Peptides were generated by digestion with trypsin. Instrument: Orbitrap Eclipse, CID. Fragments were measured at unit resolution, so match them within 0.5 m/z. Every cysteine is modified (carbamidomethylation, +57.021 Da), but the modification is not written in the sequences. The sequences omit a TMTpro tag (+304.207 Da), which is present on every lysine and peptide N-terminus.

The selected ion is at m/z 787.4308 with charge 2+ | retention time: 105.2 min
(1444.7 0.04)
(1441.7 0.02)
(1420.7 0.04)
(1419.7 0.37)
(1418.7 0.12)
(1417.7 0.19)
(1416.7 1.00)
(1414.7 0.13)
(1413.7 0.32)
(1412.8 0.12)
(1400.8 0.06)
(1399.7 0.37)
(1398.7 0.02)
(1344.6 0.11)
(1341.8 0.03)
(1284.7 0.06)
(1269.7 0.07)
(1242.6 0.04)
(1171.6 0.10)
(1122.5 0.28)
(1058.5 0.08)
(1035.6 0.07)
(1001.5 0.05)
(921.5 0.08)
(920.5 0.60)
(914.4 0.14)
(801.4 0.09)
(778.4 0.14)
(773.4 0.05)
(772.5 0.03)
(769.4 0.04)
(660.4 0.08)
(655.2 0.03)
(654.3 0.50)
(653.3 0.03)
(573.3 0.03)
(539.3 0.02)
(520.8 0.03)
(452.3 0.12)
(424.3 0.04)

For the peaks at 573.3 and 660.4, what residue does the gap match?
gap=87.1; residue=serine (S); residue mass=87.0

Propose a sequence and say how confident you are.
1) FSDFISGLLDR (confident)

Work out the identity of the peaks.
{"a1+": 424.3, "b1+": 452.3, "b2+": 539.3, "y5+": 573.3, "b3+": 654.3, "b3+ isotope": 655.2, "y6+": 660.4, "precursor-H2O++": 778.4, "b4+": 801.4, "b5+": 914.4, "y8+": 920.5, "y8+ isotope": 921.5, "b6+": 1001.5, "y9+": 1035.6, "b7+": 1058.5, "y10+": 1122.5, "b8+": 1171.6, "b9+": 1284.7, "b10+": 1399.7, "b10+ isotope": 1400.8}

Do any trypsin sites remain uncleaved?
Zero missed sites.

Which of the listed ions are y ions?
y5, y6, y8, y9 and y10.